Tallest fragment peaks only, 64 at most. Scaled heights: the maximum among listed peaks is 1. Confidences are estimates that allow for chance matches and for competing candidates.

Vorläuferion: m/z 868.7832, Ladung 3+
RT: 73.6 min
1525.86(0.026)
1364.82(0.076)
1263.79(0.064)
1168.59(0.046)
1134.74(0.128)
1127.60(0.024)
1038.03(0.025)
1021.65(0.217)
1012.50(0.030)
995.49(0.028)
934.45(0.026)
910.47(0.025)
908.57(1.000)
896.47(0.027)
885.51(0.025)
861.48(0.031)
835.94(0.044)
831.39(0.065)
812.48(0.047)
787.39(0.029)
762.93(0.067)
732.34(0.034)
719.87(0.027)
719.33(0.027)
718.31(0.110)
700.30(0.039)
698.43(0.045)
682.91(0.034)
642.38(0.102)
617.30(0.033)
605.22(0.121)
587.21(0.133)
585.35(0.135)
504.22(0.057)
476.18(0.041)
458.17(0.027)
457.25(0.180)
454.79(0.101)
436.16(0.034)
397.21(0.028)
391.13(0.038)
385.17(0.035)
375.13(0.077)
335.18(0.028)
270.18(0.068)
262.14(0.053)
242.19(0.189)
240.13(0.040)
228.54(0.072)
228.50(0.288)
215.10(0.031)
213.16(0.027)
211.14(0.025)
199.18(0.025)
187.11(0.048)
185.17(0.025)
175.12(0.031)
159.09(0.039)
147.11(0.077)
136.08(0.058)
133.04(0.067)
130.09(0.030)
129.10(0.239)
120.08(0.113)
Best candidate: (cam)-VLMEKEFPGFLENQKDPLAVDK [outside chance, 20%]; else VLM(cam)EKEFPGFLENQKDPLAVDK [outside chance, 10%]
Neutral mass: 2603.328 Da
Identified fragments, assuming the first: 120.08 F immonium, 129.10 a1, 130.09 y1-NH3, 147.11 y1, 242.19 a2, 262.14 y2, 270.18 b2, 642.38 y6, 787.39 b6, 835.94 y15 2+, 885.51 y8, 934.45 b7, 1038.03 y18 2+, 1127.60 y10

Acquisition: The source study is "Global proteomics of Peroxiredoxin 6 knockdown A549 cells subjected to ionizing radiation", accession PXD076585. The sample was prepared from Homo sapiens. The study asks which proteome changes make Peroxiredoxin 6 (PRDX6) knockdown A549 lung cancer cells more sensitive to ionizing-radiation-induced cell death. Cells were given PRDX6 knockdown, 4 Gy ionizing radiation, or both, and profiled by global proteomics. Sample conditions: strain: A549; material: cells. Proteolysis was carried out with trypsin. MS/MS on Orbitrap Exploris 480, fragmentation by HCD.